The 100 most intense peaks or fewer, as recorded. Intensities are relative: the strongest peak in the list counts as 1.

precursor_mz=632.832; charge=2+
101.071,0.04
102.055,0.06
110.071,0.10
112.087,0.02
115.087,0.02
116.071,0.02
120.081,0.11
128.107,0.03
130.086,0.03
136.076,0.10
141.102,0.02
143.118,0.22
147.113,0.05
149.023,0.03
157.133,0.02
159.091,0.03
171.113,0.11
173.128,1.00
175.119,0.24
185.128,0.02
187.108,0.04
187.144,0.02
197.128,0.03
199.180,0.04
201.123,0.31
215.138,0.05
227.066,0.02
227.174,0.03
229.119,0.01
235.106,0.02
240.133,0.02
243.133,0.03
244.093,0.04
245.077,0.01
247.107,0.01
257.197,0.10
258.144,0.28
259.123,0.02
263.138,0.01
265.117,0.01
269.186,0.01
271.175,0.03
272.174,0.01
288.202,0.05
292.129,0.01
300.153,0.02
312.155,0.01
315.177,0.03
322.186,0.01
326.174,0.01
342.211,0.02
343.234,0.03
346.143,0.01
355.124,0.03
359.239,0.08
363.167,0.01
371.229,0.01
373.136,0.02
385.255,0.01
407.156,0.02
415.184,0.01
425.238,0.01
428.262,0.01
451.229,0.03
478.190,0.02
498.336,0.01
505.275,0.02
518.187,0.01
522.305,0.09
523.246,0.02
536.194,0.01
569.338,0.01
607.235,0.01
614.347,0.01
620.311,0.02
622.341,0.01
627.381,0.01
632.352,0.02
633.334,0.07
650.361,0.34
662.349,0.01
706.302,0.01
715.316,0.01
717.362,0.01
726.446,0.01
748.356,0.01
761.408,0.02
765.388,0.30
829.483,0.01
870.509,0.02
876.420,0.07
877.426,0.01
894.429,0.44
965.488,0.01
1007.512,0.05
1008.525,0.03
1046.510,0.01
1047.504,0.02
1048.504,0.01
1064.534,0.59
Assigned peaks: 175.119 y1, 288.202 y2, 359.239 y3, 522.305 y4, 650.361 y5, 765.388 y6, 894.429 y7, 1007.512 y8, 1064.534 y9, 201.123 b2, 258.144 b3, 371.229 b4, 271.175 y2-17, 342.211 y3-17, 505.275 y4-17, 748.356 y6-17, 876.420 y7-18, 1047.504 y9-17, 240.133 b3-18, 173.128 a2, 343.234 a4, 143.118 int LG-28, 157.133 int AI-28, 171.113 int LG, 185.128 int AI, 215.138 int LE-28, 227.066 int ED-18, 235.106 int YA, 243.133 int LE, 244.093 int DQ, 245.077 int ED, 292.129 int QY, 300.153 int GLE, 355.124 int EDQ-18, 363.167 int QYA, 373.136 int EDQ, 407.156 int DQY, 415.184 int GLED, 478.190 int DQYA, 536.194 int EDQY, 101.071 Q immonium, 102.055 E immonium, 112.087 R-17 immonium, 136.076 Y immonium, 877.426 y7-18 isotope, 1048.504 y9-17 isotope
Best hit: SLGLEDQYAIR (0.99)
Modified residues: none
Elemental formula: C55H89N15O19
Cleavages seen: 9 of 10
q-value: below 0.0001
Organism: Schistosoma mansoni
Neutral mass: 1263.649 Da
Stretches of unproven order: S1-L2

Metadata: Species sampled: Schistosoma mansoni. The sample: material: male posterior third (back end); time: adult, 45 days after mouse infection; sex: male. The peptides come from proteins digested with trypsin.